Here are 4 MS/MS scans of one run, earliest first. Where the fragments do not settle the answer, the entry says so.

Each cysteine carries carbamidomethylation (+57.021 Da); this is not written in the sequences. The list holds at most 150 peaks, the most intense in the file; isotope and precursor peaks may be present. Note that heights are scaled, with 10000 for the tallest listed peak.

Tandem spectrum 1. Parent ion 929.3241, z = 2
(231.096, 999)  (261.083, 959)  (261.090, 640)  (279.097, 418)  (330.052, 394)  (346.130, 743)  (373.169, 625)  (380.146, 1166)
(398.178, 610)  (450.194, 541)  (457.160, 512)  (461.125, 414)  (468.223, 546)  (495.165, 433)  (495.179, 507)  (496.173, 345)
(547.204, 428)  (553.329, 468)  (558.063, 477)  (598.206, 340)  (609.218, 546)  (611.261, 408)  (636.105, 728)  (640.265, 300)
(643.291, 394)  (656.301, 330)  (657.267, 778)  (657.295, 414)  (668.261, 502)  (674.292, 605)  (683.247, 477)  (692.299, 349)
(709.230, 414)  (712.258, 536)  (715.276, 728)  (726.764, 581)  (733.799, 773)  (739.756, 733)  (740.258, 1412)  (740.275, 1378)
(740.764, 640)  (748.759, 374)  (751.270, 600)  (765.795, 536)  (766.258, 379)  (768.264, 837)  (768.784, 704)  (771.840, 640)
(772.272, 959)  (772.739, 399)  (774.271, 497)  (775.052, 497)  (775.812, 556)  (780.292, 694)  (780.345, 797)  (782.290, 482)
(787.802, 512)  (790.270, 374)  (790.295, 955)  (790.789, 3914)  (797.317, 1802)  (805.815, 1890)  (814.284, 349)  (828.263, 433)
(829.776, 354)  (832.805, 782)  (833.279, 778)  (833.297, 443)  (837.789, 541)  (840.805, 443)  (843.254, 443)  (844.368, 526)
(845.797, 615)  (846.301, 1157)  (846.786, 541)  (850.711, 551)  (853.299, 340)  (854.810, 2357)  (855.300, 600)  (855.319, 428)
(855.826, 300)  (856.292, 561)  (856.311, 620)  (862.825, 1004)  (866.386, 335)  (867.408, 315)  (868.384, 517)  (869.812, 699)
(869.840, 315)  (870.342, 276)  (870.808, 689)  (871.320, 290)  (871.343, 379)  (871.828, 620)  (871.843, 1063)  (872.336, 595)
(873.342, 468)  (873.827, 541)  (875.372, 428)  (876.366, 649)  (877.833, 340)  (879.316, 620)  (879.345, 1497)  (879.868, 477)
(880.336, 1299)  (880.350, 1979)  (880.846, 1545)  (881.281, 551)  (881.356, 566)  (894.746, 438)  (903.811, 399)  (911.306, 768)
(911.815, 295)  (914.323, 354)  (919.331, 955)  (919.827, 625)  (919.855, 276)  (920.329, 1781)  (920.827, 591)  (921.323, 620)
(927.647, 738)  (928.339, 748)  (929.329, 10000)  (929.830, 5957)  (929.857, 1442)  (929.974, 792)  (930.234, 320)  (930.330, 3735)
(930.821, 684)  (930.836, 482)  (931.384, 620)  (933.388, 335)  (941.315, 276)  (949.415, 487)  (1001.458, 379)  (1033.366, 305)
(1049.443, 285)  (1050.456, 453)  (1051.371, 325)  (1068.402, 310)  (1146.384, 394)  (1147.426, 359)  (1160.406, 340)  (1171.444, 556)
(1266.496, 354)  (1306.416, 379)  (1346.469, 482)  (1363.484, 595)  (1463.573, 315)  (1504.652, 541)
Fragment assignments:
279.097  y2
380.146  y3
495.179  y4
468.223  b5
772.272  b7
1033.366  b10
1147.426  b11
1363.484  b13
739.756  b14 2+
790.295  b15 2+
854.810  b16 2+
261.090  y2-H2O
674.292  b7-H3PO4
1049.443  b11-H3PO4
609.218  b12-NH3 2+
1346.469  b13-NH3
805.815  b16-H3PO4 2+
845.797  b16-H2O 2+
846.301  b16-NH3 2+
880.350  prec-H3PO4 2+
920.329  prec-H2O 2+
929.329  prec 2+
855.319  b16 2+ isotope
855.826  b16 2+ 2nd isotope
880.846  prec-H3PO4 2+ isotope
920.827  prec-H2O 2+ isotope
921.323  prec-H2O 2+ 2nd isotope
929.830  prec 2+ isotope
Interpretation: AHSTAS(+79.97)HSSSNSEDTEM
Match probability: 30%
Could also be: AHS(+79.97)TASHSSSNSEDTEM (prob. 15%); AHSTASHS(+79.97)SSNSEDTEM (prob. 10%); AHST(+79.97)ASHSSSNSEDTEM (prob. 10%); something unlisted (prob. 35%)

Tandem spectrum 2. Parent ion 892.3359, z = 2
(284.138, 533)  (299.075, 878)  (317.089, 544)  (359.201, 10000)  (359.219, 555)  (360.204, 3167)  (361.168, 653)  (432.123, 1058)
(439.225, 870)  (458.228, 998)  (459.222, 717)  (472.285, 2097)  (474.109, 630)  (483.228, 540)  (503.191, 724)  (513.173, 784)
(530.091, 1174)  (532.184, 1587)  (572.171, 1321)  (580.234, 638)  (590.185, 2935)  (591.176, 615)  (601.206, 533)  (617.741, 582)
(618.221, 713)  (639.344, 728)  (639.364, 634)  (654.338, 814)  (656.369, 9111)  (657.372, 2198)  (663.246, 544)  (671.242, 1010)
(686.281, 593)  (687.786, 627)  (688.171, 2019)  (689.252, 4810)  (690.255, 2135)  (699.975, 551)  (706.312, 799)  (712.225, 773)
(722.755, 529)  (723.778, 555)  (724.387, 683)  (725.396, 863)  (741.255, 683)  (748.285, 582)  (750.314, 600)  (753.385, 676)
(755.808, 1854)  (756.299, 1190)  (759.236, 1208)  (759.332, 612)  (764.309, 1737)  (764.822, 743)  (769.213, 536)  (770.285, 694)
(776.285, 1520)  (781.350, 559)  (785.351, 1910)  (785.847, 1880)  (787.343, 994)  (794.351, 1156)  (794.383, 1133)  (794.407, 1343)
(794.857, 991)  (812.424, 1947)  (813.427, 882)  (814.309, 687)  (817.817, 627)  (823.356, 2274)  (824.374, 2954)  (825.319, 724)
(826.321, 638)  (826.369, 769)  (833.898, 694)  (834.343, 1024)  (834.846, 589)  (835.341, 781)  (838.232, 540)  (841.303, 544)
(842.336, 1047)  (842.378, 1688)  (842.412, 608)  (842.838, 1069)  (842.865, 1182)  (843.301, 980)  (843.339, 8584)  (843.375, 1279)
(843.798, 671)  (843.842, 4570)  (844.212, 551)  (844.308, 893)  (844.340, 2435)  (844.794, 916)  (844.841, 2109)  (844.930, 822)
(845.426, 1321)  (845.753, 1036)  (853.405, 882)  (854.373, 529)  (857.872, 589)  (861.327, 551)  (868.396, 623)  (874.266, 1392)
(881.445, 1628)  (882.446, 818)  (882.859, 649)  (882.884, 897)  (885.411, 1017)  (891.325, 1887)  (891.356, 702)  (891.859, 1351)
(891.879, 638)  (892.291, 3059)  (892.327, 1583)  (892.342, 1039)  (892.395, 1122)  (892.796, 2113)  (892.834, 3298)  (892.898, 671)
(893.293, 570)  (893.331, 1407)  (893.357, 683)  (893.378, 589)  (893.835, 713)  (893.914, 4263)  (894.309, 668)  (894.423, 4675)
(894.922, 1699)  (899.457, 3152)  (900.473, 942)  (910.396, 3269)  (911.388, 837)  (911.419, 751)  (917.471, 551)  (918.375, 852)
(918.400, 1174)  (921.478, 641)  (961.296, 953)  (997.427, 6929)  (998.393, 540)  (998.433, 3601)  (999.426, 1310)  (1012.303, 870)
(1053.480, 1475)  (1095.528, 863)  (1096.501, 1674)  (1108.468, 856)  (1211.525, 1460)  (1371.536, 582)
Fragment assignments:
359.201  y3
472.285  y4
656.369  y6
823.356  y7
910.396  y8
997.427  y9
1096.501  y10
1211.525  y11
1371.536  y12
686.281  y12 2+
688.171  b6
874.266  b8
961.296  b9
639.344  y6-NH3
725.396  y7-H3PO4
812.424  y8-H3PO4
899.457  y9-H3PO4
764.309  y14-H3PO4 2+
590.185  b6-H3PO4
689.252  b7-H3PO4
769.213  b7-H2O
776.285  b8-H3PO4
843.339  prec-H3PO4 2+
892.327  prec 2+
530.091  int(SS(+79.97)CD)
360.204  y3 isotope
657.372  y6 isotope
690.255  b7-H3PO4 isotope
813.427  y8-H3PO4 isotope
843.842  prec-H3PO4 2+ isotope
844.340  prec-H3PO4 2+ 2nd isotope
844.841  prec-H3PO4 2+ 3rd isotope
998.433  y9 isotope
Interpretation: SASS(+79.97)CDVSSS(+79.97)PSLPSR
Match probability: 50%
Could also be: SAS(+79.97)SCDVSSS(+79.97)PSLPSR (prob. 30%); S(+79.97)ASSCDVSSS(+79.97)PSLPSR (prob. 15%)
Source protein: GATOR1 complex protein DEPDC5 (DEPDC5, O75140)

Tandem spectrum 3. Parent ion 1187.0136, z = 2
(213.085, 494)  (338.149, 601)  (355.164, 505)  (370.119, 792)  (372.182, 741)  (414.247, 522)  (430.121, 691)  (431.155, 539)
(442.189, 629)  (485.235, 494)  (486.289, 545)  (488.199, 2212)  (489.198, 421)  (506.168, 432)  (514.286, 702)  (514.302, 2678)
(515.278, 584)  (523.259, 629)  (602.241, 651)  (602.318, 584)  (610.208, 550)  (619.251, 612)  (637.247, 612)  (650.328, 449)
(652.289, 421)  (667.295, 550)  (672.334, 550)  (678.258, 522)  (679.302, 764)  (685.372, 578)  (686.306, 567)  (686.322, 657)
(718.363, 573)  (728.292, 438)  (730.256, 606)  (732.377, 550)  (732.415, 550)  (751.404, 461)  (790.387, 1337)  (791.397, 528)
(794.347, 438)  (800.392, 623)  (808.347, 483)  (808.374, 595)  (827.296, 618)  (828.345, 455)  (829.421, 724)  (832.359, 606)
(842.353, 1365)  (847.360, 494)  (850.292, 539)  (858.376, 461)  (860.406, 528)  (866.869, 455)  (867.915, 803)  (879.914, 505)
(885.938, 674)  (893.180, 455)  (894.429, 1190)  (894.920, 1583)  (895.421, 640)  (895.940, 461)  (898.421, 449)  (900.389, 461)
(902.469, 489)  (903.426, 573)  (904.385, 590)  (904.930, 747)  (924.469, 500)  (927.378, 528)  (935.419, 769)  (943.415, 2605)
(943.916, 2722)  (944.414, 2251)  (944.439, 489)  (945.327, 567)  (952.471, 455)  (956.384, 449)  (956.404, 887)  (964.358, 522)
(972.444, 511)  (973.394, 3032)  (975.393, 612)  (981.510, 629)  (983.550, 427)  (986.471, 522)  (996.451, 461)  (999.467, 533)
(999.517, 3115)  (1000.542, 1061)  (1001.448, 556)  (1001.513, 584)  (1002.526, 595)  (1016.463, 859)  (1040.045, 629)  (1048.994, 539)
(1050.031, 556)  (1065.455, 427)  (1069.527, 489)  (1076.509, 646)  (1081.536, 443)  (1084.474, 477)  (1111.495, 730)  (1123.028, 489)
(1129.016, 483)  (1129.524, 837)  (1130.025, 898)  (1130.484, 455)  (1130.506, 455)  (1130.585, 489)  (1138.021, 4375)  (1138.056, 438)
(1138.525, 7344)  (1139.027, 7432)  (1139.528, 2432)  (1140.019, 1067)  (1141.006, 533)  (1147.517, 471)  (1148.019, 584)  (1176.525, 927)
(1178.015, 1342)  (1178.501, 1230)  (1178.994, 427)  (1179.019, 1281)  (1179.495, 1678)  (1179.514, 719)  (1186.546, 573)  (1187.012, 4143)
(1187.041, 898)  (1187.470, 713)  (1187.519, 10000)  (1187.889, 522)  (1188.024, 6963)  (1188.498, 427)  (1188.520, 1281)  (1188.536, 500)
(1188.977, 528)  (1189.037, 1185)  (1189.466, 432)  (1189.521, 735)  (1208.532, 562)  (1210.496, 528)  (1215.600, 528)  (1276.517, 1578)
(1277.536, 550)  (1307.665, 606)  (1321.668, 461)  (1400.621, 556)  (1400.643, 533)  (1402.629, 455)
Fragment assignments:
514.302  y4
732.377  y6
902.469  y8
999.517  y9
652.289  y11 2+
1400.643  y12
943.415  y16 2+
1065.455  y18 2+
1129.524  y19 2+
488.199  b4
842.353  b7
973.394  b8
981.510  y9-H2O
894.429  y16-H3PO4 2+
1016.463  y18-H3PO4 2+
355.164  b3-H2O
956.384  b8-NH3
1276.517  b11-H3PO4
1138.021  prec-H3PO4 2+
1178.015  prec-H2O 2+
1178.501  prec-NH3 2+
1187.012  prec 2+
489.198  b4 isotope
943.916  y16 2+ isotope
944.414  y16 2+ 2nd isotope
1130.025  y19 2+ isotope
1138.525  prec-H3PO4 2+ isotope
1139.027  prec-H3PO4 2+ 2nd isotope
1139.528  prec-H3PO4 2+ 3rd isotope
1178.994  prec-NH3 2+ isotope
1187.519  prec 2+ isotope
1188.024  prec 2+ 2nd isotope
1188.520  prec 2+ 3rd isotope
Interpretation: DKEDPQEMPHS(+79.97)PLGSMPEIR
Match probability: 90%
Mods: phosphorylation on S11; Source protein: Sp110 nuclear body protein (SP110, Q9HB58); Residues the ladder does not order: E3-D4, P5-E7, H10-S11, L13-G14, S15-M16, P17-R20

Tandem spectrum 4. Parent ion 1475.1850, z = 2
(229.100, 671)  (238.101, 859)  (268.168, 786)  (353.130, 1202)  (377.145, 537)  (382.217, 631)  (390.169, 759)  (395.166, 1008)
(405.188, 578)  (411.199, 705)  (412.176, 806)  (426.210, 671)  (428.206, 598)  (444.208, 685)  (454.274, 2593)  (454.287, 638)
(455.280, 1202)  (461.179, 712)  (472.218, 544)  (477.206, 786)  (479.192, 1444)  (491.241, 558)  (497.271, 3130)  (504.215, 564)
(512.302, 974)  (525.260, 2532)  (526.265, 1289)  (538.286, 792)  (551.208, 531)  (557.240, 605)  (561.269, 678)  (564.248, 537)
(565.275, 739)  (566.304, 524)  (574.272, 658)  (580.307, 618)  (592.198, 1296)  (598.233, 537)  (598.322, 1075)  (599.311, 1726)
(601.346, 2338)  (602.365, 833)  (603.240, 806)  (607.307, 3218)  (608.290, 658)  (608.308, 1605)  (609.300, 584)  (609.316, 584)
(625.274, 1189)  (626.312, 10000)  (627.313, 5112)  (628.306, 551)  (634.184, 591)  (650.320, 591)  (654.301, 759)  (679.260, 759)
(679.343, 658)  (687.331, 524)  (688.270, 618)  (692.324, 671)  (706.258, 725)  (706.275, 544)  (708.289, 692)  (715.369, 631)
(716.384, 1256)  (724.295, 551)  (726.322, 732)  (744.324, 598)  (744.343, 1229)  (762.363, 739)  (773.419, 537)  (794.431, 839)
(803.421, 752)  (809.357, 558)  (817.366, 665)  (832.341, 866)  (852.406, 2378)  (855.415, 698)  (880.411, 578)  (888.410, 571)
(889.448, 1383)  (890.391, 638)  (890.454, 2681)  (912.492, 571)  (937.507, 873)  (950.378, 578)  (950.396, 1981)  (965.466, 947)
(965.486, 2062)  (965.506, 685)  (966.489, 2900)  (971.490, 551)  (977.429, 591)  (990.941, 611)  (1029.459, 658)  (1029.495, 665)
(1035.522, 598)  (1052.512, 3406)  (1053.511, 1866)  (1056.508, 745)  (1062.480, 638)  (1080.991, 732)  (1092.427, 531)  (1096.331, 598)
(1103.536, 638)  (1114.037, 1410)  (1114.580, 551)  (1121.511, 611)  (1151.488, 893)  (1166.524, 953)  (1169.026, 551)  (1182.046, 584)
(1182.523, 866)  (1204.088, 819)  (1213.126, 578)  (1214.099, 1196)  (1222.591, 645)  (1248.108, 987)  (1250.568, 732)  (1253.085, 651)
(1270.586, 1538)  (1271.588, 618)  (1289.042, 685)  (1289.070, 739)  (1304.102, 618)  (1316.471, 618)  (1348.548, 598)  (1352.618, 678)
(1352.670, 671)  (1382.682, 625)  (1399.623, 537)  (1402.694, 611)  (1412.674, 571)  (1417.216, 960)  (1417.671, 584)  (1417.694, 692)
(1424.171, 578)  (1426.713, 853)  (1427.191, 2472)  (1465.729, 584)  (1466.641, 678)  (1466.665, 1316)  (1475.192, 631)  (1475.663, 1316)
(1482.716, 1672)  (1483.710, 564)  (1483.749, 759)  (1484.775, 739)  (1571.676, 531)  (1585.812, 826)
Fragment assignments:
454.274  y4
601.346  y5
889.448  y8
1052.512  y9
1482.716  y13
724.295  b7
950.396  b9
1352.618  b25 2+
1465.729  y13-NH3
1056.508  y19-NH3 2+
1204.088  y22-NH3 2+
1382.682  y26-H2O 2+
428.206  b5-H3PO4
525.260  b6-H3PO4
626.312  b7-H3PO4
706.275  b7-H2O
852.406  b9-H3PO4
965.486  b10-H3PO4
1348.548  b13-H2O
1466.665  prec-NH3 2+
538.286  int(PTPEI)
455.280  y4 isotope
526.265  b6-H3PO4 isotope
627.313  b7-H3PO4 isotope
1053.511  y9 isotope
1483.710  y13 isotope
Interpretation: S(+79.97)SAISPTPEISSETPGYIYSSNFHAVK
Match probability: 40%
Could also be: SSAISPT(+79.97)PEISSETPGYIYSSNFHAVK (prob. 20%); SSAIS(+79.97)PTPEISSETPGYIYSSNFHAVK (prob. 10%); SSAISPTPEISSET(+79.97)PGYIYSSNFHAVK (prob. 10%); something unlisted (prob. 20%)

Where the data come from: Sample species: Homo sapiens. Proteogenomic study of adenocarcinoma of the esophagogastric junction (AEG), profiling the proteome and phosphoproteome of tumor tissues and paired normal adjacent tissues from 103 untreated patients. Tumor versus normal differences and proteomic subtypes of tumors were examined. Digest: trypsin. MS/MS acquired on autoflex.